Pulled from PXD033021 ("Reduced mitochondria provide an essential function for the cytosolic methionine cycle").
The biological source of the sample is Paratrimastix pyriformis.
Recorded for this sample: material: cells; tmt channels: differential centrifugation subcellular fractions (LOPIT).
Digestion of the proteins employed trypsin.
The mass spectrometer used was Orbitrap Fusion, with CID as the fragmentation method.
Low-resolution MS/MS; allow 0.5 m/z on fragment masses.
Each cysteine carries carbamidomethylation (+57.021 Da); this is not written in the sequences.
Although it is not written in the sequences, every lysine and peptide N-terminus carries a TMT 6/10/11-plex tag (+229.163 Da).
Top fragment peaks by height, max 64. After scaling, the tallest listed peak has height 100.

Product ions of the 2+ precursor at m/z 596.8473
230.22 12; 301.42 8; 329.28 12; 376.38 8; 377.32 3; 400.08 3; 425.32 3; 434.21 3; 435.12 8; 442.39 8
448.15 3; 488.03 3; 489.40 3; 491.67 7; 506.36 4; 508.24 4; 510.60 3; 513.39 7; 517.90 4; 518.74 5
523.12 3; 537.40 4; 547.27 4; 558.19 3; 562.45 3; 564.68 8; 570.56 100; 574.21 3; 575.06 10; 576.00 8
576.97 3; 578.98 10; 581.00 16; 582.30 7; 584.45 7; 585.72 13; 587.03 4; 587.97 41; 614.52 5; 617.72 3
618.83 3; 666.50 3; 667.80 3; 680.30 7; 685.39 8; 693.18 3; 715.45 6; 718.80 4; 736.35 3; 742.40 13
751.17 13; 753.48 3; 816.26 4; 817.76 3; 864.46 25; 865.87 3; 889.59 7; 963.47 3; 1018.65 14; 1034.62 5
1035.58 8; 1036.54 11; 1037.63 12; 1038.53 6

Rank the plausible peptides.
VLATAGFER (confidence 0.99)

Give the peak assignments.
587.97 precursor-H2O++, 864.46 y8, 1018.65 b8, 751.17 y7, 742.40 b6, 329.28 b1, 376.38 y7++, 685.39 b5, 442.39 b2, 889.59 b7, 513.39 b3, 680.30 y6, 614.52 b4, 508.24 y4, 434.21 y3-NH3

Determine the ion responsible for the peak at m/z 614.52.
Peak at m/z 614.52, assigned b4: the first 4 residues (VLAT), charge 1+.

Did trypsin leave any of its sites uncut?
Count: 0.

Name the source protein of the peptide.
TPR protein (PAPYR_2974, A0ABQ8UNH7), residues 174 to 182.

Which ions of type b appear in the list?
b1, b2, b3, b4, b5, b6, b7 and b8.